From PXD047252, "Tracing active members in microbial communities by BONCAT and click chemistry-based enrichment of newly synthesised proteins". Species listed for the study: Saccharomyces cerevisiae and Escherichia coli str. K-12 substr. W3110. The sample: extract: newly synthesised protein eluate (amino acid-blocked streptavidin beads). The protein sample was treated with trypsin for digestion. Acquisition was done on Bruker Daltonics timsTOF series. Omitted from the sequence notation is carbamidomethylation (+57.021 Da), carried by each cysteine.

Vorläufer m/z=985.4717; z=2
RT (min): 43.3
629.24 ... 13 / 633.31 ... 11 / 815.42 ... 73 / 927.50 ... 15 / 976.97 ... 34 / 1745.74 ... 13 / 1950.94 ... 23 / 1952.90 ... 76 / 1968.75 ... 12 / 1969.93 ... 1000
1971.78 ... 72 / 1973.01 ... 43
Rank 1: HNDFDLNWIPVDSIER (confidence 0.60)
Observed mass: 1968.929 Da
Identified fragments: 629.24 (b5), 815.42 (y7), 976.97 (p-NH3++), 1969.93 (p)